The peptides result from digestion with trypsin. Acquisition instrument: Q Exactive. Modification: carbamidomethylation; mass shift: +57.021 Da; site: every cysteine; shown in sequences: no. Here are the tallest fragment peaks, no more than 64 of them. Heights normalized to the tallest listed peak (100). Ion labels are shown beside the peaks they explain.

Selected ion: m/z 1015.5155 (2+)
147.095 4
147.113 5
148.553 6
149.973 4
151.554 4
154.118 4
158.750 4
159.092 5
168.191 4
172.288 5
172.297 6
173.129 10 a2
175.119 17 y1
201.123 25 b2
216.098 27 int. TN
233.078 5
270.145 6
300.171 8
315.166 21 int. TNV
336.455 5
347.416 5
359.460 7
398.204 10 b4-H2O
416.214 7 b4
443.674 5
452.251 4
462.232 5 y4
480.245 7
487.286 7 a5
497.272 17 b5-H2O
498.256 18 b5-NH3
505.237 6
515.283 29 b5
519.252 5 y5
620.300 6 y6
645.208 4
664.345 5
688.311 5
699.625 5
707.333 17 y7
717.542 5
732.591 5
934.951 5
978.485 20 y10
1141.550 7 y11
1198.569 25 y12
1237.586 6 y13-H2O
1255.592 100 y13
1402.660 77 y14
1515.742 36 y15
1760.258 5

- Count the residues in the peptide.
  Peptide length = 20 residues.

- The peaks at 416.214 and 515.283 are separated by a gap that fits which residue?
  Taking the difference yields 99.069, in agreement with valine (V), residue mass 99.068.

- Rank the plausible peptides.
  #1 SLTNVLFGGYGTLSTGTGER [0.99]

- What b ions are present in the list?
  b2, b4 and b5.

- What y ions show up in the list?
  y1, y4, y5, y6, y7, y10, y11, y12, y13, y14 and y15.

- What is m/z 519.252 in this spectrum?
  The identity of the m/z 519.252 peak is y5: the last 5 residues (GTGER), charge 1+.